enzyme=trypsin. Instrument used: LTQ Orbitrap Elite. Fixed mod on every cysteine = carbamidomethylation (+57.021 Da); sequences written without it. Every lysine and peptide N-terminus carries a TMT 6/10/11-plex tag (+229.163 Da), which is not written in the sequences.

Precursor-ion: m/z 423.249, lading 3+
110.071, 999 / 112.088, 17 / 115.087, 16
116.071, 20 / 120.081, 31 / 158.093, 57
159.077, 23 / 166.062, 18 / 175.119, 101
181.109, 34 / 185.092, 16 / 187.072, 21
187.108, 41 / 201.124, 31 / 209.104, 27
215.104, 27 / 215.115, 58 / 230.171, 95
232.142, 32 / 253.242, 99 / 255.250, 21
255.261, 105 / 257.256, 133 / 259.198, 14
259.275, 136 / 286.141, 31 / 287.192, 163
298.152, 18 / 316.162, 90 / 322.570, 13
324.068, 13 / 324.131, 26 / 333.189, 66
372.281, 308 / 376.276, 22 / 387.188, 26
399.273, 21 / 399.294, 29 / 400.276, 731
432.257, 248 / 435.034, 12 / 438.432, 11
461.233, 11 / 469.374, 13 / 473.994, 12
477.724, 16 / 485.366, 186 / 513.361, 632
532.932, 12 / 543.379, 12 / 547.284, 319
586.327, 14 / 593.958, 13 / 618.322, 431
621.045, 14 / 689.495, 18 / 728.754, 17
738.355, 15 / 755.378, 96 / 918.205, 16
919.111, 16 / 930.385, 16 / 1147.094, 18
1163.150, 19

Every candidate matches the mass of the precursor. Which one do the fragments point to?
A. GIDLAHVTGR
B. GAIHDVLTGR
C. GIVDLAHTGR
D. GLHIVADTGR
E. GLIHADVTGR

Option E: GLIHADVTGR. How many b and y ions match? 6 for A, 4 for B, 5 for C, 6 for D and 10 for E.

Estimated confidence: 0.99
Assigned peaks: 110.071 = H immonium, 112.088 = R-NH3 immonium, 158.093 = y1-NH3, 159.077 = TG internal, 175.119 = y1, 181.109 = HA-CO internal, 187.072 = AD internal, 187.108 = DV-CO internal, 201.124 = VT internal, 209.104 = HA internal, 215.104 = DV internal, 215.115 = y2-NH3, 230.171 = intact tag, 232.142 = y2, 259.198 = a1, 286.141 = ADV internal, 287.192 = b1, 316.162 = y3-NH3, 324.131 = HAD internal, 333.189 = y3, 372.281 = a2, 387.188 = ADVT internal, 400.276 = b2, 432.257 = y4, 485.366 = a3, 513.361 = b3, 547.284 = y5, 618.322 = y6, 738.355 = y7-NH3, 755.378 = y7